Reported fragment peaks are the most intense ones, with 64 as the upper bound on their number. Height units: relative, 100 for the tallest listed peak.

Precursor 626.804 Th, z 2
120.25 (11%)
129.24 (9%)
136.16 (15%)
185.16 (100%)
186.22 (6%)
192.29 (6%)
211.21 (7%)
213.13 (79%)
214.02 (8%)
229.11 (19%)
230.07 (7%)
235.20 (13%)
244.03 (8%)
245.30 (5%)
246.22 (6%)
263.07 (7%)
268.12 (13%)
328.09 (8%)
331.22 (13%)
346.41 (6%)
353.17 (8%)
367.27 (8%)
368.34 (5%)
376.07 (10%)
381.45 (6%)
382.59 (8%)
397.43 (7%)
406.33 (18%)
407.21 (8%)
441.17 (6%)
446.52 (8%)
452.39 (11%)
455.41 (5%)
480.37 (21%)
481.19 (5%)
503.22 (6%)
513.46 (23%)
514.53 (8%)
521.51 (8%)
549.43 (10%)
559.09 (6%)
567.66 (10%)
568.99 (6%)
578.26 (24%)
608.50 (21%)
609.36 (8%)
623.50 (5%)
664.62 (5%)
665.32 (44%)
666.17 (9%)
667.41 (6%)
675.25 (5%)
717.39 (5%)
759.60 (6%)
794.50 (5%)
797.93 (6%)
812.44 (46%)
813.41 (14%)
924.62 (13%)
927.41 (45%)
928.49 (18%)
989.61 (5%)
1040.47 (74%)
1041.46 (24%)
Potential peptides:
  IVIDFSGDAC[+57.0215]R: 99%
Molecular formula: C53H85N15O18S; Calculated mass: 1251.5918 Da; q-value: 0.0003
What each peak is:
120.25 (11%) = imm. F
129.24 (9%) = none
136.16 (15%) = none
185.16 (100%) = a2
186.22 (6%) = none
192.29 (6%) = none
211.21 (7%) = none
213.13 (79%) = b2
214.02 (8%) = none
229.11 (19%) = none
230.07 (7%) = none
235.20 (13%) = none
244.03 (8%) = none
245.30 (5%) = none
246.22 (6%) = none
263.07 (7%) = none
268.12 (13%) = none
328.09 (8%) = none
331.22 (13%) = none
346.41 (6%) = none
353.17 (8%) = none
367.27 (8%) = none
368.34 (5%) = none
376.07 (10%) = none
381.45 (6%) = none
382.59 (8%) = none
397.43 (7%) = none
406.33 (18%) = y3
407.21 (8%) = none
441.17 (6%) = b4
446.52 (8%) = none
452.39 (11%) = none
455.41 (5%) = none
480.37 (21%) = none
481.19 (5%) = none
503.22 (6%) = y4-H2O
513.46 (23%) = none
514.53 (8%) = none
521.51 (8%) = none
549.43 (10%) = none
559.09 (6%) = none
567.66 (10%) = none
568.99 (6%) = none
578.26 (24%) = y5
608.50 (21%) = none
609.36 (8%) = none
623.50 (5%) = none
664.62 (5%) = none
665.32 (44%) = y6
666.17 (9%) = y6 M+1
667.41 (6%) = none
675.25 (5%) = none
717.39 (5%) = none
759.60 (6%) = none
794.50 (5%) = y7-H2O
797.93 (6%) = none
812.44 (46%) = y7
813.41 (14%) = y7 M+1
924.62 (13%) = none
927.41 (45%) = y8
928.49 (18%) = y8 M+1
989.61 (5%) = none
1040.47 (74%) = y9
1041.46 (24%) = y9 M+1

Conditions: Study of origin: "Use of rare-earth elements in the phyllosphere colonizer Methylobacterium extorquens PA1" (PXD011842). The sample was obtained from Methylorubrum extorquens PA1. Sample details: strain: PA1; material: bacterial cells. Cleaved with trypsin. MS instrument: Orbitrap Fusion | fragmentation: HCD. Fragment tolerance: 0.5 m/z.